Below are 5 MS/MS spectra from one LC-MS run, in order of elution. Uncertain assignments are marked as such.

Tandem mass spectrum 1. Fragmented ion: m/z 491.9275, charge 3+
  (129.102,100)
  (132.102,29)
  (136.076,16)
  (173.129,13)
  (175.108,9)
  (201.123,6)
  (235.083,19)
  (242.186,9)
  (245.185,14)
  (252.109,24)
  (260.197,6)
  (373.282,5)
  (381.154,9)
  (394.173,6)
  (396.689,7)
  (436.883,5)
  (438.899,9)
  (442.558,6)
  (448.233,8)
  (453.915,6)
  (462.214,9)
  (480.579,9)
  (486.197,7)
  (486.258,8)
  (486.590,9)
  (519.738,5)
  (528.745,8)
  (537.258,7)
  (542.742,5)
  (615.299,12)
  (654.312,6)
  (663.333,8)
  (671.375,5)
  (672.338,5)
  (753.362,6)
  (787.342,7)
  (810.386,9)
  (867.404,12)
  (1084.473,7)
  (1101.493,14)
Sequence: NHEKYDNSLKII - confident
Molecular formula: C65H104N18O21
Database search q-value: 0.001
Protein: Glyceraldehyde-3-phosphate dehydrogenase (GAPDH, P04406)
Protein positions: 136-147
Organism: Homo sapiens
Precursor neutral mass: 1472.761 Da
Peak labels:
132.102	y1
252.109	b2
235.083	b2-NH3
136.076	imm(Y)
245.185	y2
1101.493	b9
173.129	internal-SL-CO
615.299	b10++
381.154	b3
242.186	internal-LK
486.590	precursor-NH3+++ iso1
486.258	precursor-NH3+++
663.333	b11-NH3++
486.197	b8-NH3++
1084.473	b9-NH3
787.342	b6
453.915	y11+++
394.173	b6++
201.123	internal-SL
373.282	y3
542.742	b9-NH3++

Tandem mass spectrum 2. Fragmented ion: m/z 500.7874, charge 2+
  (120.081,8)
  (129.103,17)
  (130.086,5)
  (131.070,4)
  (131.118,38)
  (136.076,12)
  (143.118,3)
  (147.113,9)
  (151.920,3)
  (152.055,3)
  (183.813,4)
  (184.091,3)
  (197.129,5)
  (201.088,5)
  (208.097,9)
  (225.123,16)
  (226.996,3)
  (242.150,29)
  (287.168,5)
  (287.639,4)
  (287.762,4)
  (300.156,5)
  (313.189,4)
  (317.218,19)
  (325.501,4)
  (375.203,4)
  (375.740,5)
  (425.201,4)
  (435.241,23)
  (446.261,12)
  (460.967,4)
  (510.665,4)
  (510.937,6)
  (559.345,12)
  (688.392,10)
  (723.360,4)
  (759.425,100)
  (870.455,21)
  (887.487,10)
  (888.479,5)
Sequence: LQAEIEGLK - confident
Molecular formula: C44H77N11O15
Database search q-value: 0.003
Protein: Keratin, type II cytoskeletal 8 (KRT8, P05787)
Protein positions: 317-325
Organism: Homo sapiens
Precursor neutral mass: 999.560 Da
Peak labels:
759.425	y7
242.150	b2
435.241	y8-H2O++
870.455	y8-NH3
317.218	y3
129.103	y1-H2O
225.123	b2-NH3
559.345	y5
446.261	y4
688.392	y6
887.487	y8
147.113	y1
300.156	internal-IEG
130.086	y1-NH3
201.088	internal-AE
313.189	b3
723.360	b7-H2O
425.201	b4-NH3

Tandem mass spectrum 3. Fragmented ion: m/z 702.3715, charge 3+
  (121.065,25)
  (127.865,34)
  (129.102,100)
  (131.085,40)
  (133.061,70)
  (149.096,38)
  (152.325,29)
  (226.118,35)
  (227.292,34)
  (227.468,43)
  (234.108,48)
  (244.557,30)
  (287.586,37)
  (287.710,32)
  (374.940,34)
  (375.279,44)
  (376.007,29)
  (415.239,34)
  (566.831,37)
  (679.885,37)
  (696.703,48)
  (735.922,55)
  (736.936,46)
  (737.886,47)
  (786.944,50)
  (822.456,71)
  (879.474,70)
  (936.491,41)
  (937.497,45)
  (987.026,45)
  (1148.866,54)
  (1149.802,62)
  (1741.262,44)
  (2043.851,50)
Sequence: DKYKNIGAKLVQDVANNTN - fairly confident
Molecular formula: C90H149N27O31
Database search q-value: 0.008
Protein: 60 kDa heat shock protein, mitochondrial (HSPD1, P10809)
Protein positions: 88-106
Organism: Homo sapiens
Precursor neutral mass: 2104.093 Da
Peak labels:
822.456	b15++
133.061	y1
879.474	b16++
786.944	b14++
234.108	y2
696.703	precursor-NH3+++
987.026	b18++
936.491	b17++
679.885	b12++
226.118	b2-H2O

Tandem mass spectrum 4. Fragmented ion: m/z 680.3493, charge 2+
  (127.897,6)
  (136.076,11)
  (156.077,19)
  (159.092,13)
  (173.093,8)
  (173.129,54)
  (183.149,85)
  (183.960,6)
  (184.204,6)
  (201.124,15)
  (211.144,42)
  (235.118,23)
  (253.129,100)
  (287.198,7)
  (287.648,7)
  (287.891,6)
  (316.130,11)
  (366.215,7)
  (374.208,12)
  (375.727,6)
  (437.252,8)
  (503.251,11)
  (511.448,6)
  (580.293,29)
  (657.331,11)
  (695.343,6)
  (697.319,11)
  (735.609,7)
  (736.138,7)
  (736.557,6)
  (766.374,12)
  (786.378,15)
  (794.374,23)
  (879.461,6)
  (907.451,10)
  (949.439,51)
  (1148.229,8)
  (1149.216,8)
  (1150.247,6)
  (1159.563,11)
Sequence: TVPIYEGYALPH - confident
Molecular formula: C65H94N14O18
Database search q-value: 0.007
Precursor neutral mass: 1358.684 Da
Peak labels:
253.129	y2
183.149	internal-PI-CO
173.129	a2
949.439	y8
211.144	internal-PI
580.293	y10++
235.118	y2-H2O
156.077	y1
201.124	b2
786.378	y7
374.208	internal-PIY
1159.563	y10
657.331	y6
503.251	internal-PIYE
136.076	imm(Y)
437.252	y4
366.215	y3

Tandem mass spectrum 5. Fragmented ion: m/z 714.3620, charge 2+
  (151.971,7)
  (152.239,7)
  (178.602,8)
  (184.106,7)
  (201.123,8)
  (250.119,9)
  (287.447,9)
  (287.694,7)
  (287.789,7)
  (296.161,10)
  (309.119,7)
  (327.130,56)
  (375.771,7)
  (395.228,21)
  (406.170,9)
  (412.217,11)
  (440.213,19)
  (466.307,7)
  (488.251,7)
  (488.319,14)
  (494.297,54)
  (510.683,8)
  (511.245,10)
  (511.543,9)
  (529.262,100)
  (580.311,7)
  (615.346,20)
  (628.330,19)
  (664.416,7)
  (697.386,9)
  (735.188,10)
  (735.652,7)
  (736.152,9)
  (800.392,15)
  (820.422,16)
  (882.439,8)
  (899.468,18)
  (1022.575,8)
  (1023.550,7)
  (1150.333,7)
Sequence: NYQPPTVVPGGDLA - tentative
Precursor neutral mass: 1426.709 Da
Peak labels:
529.262	y6
327.130	internal-PGGD
494.297	internal-PPTVV
395.228	internal-PPTV
440.213	internal-PGGDL
628.330	y7
899.468	b8
800.392	b7
511.245	y6-H2O
296.161	internal-PPT
250.119	a2
406.170	b3
882.439	b8-NH3

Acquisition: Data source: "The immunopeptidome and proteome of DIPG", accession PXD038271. Sample from Homo sapiens. Sample conditions: strain: SU-DIPG27; material: cultured cells; health: diffuse intrinsic pontine glioma; medium: tumor stem medium; extract: HLA-A2 peptide pull-down (BB7.2); method: Q Exactive Plus, nanoLC-MS/MS DDA. The experiment did not involve protease digestion of the sample. How were the ions fragmented? By HCD.